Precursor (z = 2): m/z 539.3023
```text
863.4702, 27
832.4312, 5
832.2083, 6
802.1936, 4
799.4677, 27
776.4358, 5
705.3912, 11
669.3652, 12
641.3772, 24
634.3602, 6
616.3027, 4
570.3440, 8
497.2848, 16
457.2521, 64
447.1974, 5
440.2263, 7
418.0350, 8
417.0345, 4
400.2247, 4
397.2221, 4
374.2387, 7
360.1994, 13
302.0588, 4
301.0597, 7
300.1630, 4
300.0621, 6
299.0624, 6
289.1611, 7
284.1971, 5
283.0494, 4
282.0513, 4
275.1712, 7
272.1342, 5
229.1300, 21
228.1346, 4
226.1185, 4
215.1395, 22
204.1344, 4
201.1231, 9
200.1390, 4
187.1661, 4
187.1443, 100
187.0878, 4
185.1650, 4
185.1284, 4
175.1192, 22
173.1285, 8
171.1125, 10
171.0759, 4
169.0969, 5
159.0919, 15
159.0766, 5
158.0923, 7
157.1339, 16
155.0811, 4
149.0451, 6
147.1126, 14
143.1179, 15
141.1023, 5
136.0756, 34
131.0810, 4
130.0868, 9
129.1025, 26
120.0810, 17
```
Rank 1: TLSAALM(ox)VGAK, 0.99
PTMs: oxidation on M7 | Molecular formula: C46H84N12O15S | Precursor error: +0.1 ppm | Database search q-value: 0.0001 | Measured neutral mass: 1076.590 Da | Order not shown by the fragments: T1-L2, L6-M7, G9-A10
Ions assigned:
```text
863.4702, 27 "y9"
832.4312, 5 "?"
832.2083, 6 "?"
802.1936, 4 "?"
799.4677, 27 "y9-CH4SO"
776.4358, 5 "y8"
705.3912, 11 "y7"
669.3652, 12 "?"
641.3772, 24 "?"
634.3602, 6 "y6"
616.3027, 4 "?"
570.3440, 8 "?"
497.2848, 16 "?"
457.2521, 64 "?"
447.1974, 5 "?"
440.2263, 7 "?"
418.0350, 8 "?"
417.0345, 4 "?"
400.2247, 4 "?"
397.2221, 4 "?"
374.2387, 7 "y4"
360.1994, 13 "?"
302.0588, 4 "?"
301.0597, 7 "?"
300.1630, 4 "?"
300.0621, 6 "?"
299.0624, 6 "?"
289.1611, 7 "?"
284.1971, 5 "?"
283.0494, 4 "?"
282.0513, 4 "?"
275.1712, 7 "y3"
272.1342, 5 "?"
229.1300, 21 "?"
228.1346, 4 "internal VGA"
226.1185, 4 "?"
215.1395, 22 "b2"
204.1344, 4 "?"
201.1231, 9 "y2-NH3"
200.1390, 4 "y2-H2O"
187.1661, 4 "?"
187.1443, 100 "a2"
187.0878, 4 "?"
185.1650, 4 "?"
185.1284, 4 "?"
175.1192, 22 "?"
173.1285, 8 "?"
171.1125, 10 "?"
171.0759, 4 "?"
169.0969, 5 "?"
159.0919, 15 "?"
159.0766, 5 "?"
158.0923, 7 "?"
157.1339, 16 "?"
155.0811, 4 "?"
149.0451, 6 "?"
147.1126, 14 "y1"
143.1179, 15 "?"
141.1023, 5 "?"
136.0756, 34 "?"
131.0810, 4 "?"
130.0868, 9 "y1-NH3"
129.1025, 26 "y1-H2O"
120.0810, 17 "?"
```

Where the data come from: Species sampled: Arabidopsis thaliana. The study examines how Rubisco large subunit (RbcL) in Arabidopsis is processed at its N-terminus by chloroplast aminopeptidases (MetAP1C, AMPP2) and the acetyltransferase GNAT7. It asks how disrupting this pathway affects Rubisco assembly, stimulation and stability. This dataset is a quantitative proteome analysis related to AMPP2. Digestion protease: trypsin. Precursors were fragmented using HCD; instrument: Orbitrap Exploris 480.